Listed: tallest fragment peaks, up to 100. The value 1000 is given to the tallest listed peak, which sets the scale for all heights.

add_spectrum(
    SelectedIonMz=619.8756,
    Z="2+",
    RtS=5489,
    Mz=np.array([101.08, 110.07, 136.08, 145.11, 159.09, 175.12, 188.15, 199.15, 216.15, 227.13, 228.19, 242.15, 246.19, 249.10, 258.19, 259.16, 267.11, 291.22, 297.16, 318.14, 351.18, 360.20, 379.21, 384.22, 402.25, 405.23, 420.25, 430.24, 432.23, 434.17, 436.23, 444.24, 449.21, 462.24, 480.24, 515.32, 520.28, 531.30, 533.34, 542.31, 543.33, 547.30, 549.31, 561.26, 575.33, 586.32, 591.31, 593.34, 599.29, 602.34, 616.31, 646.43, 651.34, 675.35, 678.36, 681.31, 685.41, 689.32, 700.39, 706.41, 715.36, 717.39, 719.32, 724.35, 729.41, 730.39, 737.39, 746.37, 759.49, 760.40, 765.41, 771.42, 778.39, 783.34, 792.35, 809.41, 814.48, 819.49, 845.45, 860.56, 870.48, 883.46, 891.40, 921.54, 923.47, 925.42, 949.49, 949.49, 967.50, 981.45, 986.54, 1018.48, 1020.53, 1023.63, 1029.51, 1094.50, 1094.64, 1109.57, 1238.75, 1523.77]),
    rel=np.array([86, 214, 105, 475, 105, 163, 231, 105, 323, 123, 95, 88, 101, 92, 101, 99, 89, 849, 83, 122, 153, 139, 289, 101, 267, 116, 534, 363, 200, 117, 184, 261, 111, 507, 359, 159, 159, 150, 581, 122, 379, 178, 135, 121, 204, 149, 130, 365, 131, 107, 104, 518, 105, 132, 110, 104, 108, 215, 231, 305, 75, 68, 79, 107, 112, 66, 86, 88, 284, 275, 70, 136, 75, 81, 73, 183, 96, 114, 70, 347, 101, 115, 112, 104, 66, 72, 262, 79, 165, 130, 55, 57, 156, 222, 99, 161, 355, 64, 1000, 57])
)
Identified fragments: 291.22 -> y1 +K(+144.10), 420.25 -> y2 +E, 533.34 -> y3 +L, 646.43 -> y4 +L, 860.56 -> y6 +TL, 1023.63 -> y7 +Y, 216.15 -> b1 +(+144.10)-A, 379.21 -> b2 +Y, 593.34 -> b4 +TL, 706.41 -> b5 +L, 402.25 -> y2-H2O, 462.24 -> b3-H2O, 575.33 -> b4-H2O, 188.15 -> a1, 1238.75 -> parent
Best hit: (+144.10)-AYTLLLEK(+144.10)
Confidence in the match: 0.99
Modifications: an iTRAQ 4-plex tag on the N-terminus and an iTRAQ 4-plex tag on K8
Theoretical neutral mass: 1237.7526 Da
Mass error: -12.8 ppm
Intensity explained: 36%
Bond coverage: 6 of 7
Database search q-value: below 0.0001
From protein: NAD-dependent dehydratase (DN052_12650, A0A2W1K133)
Location: 203-210
Precursor neutral mass: 1237.737 Da
Residues whose order the peaks leave open: T3-L4

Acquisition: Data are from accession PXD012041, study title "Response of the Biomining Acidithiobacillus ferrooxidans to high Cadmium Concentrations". Organism: Acidithiobacillus ferrooxidans ATCC 53993. Sample conditions: strain: ATCC 53993; material: cells; itraq mix: control (114), adapted to 100 mM CdSO4 (115), 60 min shock in 75 mM CdSO4 (116). Digestion: trypsin. The instrument in this experiment was TripleTOF 5600.